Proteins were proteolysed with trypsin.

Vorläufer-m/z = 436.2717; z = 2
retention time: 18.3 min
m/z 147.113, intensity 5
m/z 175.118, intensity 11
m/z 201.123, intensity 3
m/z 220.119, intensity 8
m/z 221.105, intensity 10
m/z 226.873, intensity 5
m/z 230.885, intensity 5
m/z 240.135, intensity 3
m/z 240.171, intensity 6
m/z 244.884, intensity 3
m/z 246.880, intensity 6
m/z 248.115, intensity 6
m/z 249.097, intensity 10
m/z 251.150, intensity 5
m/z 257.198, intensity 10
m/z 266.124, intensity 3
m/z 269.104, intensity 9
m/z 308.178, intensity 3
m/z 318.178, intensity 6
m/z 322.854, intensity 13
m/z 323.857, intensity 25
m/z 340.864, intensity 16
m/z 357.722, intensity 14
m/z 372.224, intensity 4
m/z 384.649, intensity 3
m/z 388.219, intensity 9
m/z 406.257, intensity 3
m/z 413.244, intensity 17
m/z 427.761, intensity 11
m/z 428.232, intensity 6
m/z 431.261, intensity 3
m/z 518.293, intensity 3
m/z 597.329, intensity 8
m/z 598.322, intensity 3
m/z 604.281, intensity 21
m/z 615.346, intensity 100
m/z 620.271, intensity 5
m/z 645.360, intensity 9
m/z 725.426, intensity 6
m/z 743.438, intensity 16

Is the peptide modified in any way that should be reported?
No, nothing to report.

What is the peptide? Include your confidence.
KKPSIGNK (high)

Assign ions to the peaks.
y(6) 615.346 | y(7) 743.438 | precursor-NH3^2+ 427.761 | b(2) 257.198 | y(6)-H2O 597.329 | b(2)-NH3 240.171 | y(3) 318.178 | b(7) 725.426 | y(1) 147.113 | y(7)^2+ 372.224 | y(6)-NH3 598.322 | y(5) 518.293 | internal SI 201.123 | y(6)^2+ 308.178 | y(4) 431.261

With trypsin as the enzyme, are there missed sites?
1 missed: after K1.

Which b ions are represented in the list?
b2 and b7.